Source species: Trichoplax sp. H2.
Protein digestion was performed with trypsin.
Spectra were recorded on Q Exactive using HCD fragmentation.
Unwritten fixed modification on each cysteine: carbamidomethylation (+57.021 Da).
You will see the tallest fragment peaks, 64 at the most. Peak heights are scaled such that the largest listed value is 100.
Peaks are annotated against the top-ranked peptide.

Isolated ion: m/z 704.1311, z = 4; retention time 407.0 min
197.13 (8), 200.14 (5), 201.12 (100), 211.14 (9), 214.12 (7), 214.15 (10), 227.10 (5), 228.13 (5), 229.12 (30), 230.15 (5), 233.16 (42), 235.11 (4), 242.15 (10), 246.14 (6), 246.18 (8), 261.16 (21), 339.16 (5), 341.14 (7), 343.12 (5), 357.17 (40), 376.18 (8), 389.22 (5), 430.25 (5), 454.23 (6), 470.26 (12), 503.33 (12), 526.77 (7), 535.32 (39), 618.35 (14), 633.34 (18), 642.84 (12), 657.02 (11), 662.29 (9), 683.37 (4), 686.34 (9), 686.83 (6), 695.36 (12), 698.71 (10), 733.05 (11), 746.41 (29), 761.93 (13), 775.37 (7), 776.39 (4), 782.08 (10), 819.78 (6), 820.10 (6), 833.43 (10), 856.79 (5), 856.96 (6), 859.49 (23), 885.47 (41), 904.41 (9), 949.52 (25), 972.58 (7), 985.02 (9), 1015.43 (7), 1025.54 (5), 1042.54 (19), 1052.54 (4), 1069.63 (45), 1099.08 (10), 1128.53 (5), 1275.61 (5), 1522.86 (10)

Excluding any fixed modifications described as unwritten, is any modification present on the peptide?
The answer is no.

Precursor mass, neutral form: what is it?
Subtract 1.00728 from the m/z and multiply the result by 4: 2812.495 Da.

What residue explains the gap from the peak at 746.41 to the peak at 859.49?
The gap amounts to 113.08; the matching residue is leucine or isoleucine (L/I) at residue mass 113.08.

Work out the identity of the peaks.
503.33: y4; 618.35: y5; 746.41: y6; 859.49: y7; 430.25: y7²⁺; 972.58: y8; 1069.63: y9; 535.32: y9²⁺; 1522.86: y13; 761.93: y13²⁺; 985.02: y17²⁺; 657.02: y17³⁺; 1042.54: y18²⁺; 695.36: y18³⁺; 1099.08: y19²⁺; 733.05: y19³⁺; 782.08: y20³⁺; 229.12: b2; 357.17: b3; 470.26: b4; 339.16: b3-H2O; 1025.54: b18-H2O²⁺; 201.12: a2; 200.14: int NL-CO; 211.14: int LP; 214.15: int LQ-CO; 227.10: int PE; 228.13: int NL; 230.15: int TK; 233.16: int LF-CO; 242.15: int LQ; 261.16: int LF; 341.14: int PEN; 376.18: int FID; 389.22: int QLF; 454.23: int PENL

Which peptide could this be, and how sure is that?
DLQLFIDGCTKPENLPLLQDTVKR - good, 90%

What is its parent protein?
Uncharacterized protein (TRIADDRAFT_60356, B3S7Z9, Trichoplax adhaerens), residues 98 to 121.

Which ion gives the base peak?
The identity of the m/z 201.12 peak is a2: the first 2 residues (DL), charge 1+, minus CO.

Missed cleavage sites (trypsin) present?
Total missed: 1 (after K23).

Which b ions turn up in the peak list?
b2, b3 and b4.